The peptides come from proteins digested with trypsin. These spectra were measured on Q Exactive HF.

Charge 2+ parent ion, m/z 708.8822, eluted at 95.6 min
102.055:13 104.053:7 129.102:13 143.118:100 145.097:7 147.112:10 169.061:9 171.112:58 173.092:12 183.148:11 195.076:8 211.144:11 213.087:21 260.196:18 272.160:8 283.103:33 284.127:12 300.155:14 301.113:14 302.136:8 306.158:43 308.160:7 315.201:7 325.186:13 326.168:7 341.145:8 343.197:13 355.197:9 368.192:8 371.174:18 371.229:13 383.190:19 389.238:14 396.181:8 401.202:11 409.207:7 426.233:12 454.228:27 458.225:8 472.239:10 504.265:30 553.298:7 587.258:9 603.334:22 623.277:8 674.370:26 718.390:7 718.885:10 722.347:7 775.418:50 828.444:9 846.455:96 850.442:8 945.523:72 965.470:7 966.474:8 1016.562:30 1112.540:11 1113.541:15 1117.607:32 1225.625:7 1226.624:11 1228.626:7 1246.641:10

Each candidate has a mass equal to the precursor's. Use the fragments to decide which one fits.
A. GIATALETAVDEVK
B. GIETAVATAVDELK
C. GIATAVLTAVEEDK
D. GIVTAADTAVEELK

Option B. The number of matched b and y ions is 5 for A, 16 for B, 4 for C and 6 for D.

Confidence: confident, 99%
Fragment ions: 102.055 is immonium E, 129.102 is y1-H2O+, 143.118 is a2+, 145.097 is int. TA-CO, 147.112 is y1+, 171.112 is b2+, 173.092 is int. TA, 260.196 is y2+, 272.160 is a3+, 300.155 is b3+, 302.136 is int. ETA, 343.197 is int. TAVA, 371.229 is y3-H2O+, 383.190 is b4-H2O+, 389.238 is y3+, 401.202 is b4+, 454.228 is b5-H2O+, 472.239 is b5+, 504.265 is y4+, 553.298 is b6-H2O+, 603.334 is y5+, 674.370 is y6+, 775.418 is y7+, 828.444 is y8-H2O+, 846.455 is y8+, 945.523 is y9+, 1016.562 is y10+, 1117.607 is y11+, 1246.641 is y12+